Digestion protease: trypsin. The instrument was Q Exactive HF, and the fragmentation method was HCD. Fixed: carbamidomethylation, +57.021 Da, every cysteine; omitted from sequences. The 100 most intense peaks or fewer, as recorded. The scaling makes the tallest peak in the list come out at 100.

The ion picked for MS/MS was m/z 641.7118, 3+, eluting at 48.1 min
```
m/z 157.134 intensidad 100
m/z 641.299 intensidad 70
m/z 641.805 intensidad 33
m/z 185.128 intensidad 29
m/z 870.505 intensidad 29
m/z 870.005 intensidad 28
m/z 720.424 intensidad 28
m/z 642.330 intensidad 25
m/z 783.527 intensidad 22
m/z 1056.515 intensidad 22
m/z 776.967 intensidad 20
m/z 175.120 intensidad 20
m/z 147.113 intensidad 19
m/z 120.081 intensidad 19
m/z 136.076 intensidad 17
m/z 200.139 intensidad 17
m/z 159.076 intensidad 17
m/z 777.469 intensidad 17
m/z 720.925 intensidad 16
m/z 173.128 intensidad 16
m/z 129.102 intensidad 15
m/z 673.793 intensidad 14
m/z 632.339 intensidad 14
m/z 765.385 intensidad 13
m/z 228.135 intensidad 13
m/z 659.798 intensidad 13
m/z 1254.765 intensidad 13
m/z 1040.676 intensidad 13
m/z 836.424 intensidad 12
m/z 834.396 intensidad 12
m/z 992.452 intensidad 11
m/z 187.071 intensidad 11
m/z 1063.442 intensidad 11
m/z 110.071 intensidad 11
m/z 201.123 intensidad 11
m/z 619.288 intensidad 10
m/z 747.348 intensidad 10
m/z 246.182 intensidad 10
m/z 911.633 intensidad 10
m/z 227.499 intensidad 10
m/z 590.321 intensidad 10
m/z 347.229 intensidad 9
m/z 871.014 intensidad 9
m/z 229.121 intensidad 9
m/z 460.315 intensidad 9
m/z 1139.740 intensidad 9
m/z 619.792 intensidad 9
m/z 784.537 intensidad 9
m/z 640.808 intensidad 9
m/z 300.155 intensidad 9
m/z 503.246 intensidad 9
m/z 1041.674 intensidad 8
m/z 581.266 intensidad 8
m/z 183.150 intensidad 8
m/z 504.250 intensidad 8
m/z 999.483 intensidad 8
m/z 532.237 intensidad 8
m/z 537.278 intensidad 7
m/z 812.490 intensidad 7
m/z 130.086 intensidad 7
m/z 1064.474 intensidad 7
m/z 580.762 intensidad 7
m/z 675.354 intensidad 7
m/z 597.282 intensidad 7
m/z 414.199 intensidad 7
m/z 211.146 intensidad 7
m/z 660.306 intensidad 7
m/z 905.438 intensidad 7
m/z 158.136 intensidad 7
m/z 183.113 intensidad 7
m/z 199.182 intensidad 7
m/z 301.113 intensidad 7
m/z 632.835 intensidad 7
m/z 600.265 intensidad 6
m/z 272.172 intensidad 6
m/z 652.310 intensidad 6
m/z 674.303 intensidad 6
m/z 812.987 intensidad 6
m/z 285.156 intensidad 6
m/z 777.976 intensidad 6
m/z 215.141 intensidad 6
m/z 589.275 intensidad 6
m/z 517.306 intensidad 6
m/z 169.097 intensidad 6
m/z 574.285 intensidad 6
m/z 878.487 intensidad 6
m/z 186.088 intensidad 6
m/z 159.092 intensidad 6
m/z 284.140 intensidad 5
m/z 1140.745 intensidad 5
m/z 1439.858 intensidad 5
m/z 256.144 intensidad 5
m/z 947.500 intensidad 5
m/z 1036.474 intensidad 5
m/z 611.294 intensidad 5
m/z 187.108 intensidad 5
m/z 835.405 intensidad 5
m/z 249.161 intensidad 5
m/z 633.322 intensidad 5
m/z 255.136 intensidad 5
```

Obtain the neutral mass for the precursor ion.
From (m/z − 1.00728) × 3 we get 1922.114 Da.

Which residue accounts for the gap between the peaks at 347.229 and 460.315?
Between the peaks lies a gap of 113.086, matching leucine or isoleucine (L/I), for which the residue mass is 113.084.

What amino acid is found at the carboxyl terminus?
Residue: lysine (K).

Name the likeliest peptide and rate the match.
ALN(deam)ALGQDVEKPLILTVK
Probability correct: 0.95

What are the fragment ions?
ion	m/z
y1	147.113
y2	246.182
y3	347.229
y4	460.315
y7	783.527
y8	911.633
y9	1040.676
y10	1139.740
y11	1254.765
y13	1439.858
y13²⁺	720.424
y14²⁺	776.967
y15²⁺	812.490
y16²⁺	870.005
b2	185.128
b3	300.155
y1-H2O	129.102
y1-NH3	130.086
a2	157.134
int(GQD)	301.113
int(LGQD)	414.199
a2 13C	158.136
y13²⁺ 13C	720.925
y14²⁺ 13C	777.469
y14²⁺ 13C2	777.976
y7 13C	784.537
y15²⁺ 13C	812.987
y16²⁺ 13C	870.505
y16²⁺ 13C2	871.014
y9 13C	1041.674
y10 13C	1140.745

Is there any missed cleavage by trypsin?
Zero missed sites.